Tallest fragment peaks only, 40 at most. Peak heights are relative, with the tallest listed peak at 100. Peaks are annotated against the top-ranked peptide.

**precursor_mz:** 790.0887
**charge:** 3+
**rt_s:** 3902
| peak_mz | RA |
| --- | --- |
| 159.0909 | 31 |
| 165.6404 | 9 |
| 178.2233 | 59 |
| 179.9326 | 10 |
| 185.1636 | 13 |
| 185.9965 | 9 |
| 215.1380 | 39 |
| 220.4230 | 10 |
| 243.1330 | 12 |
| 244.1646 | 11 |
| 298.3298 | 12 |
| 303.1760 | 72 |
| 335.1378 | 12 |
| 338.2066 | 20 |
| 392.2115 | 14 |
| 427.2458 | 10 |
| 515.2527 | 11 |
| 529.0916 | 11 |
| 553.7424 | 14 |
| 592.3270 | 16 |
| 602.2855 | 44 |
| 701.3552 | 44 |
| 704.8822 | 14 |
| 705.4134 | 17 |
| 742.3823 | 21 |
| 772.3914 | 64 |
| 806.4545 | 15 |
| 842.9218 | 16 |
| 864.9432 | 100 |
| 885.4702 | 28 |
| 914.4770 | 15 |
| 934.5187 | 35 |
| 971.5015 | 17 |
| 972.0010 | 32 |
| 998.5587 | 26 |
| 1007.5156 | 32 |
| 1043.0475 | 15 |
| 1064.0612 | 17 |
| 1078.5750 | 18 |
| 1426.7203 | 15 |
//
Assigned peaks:
303.1760  y2 +QR
515.2527  y4 +PD
602.2855  y5 +S
701.3552  y6 +V
772.3914  y7 +A
885.4702  y8 +L
998.5587  y9 +L
864.9432  y16²⁺
914.4770  y17²⁺ +V
971.5015  y18²⁺ +N
243.1330  b2 +EI
338.2066  b3-H2O
215.1380  a2
972.0010  y18²⁺ M+1
Peptide matches:
  EILANVPTPENAVLLAVSPDQR + a sodium ion in place of a proton (+21.982 Da) (site open) (prob. 0.90)
Source protein: Uncharacterized protein MSMEG_4692/MSMEI_4575 (MSMEG_4692, A0R1B5)
Position in protein: 83-104

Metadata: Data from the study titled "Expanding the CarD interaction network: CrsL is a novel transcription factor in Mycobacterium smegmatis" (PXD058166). This sample is of Mycolicibacterium smegmatis origin. The sample: material: cells; genotype: ApeB-FLAG; treatment: anhydrotetracycline induction; dose: 10 ng/mL anhydrotetracycline; time: stationary phase (24 h); medium: Middlebrook 7H9 with 0.2% glycerol and 0.05% Tween 80; extract: anti-FLAG immunoprecipitation eluate. Digestion protease: trypsin. Instrument: Orbitrap Fusion Lumos; fragmentation: HCD.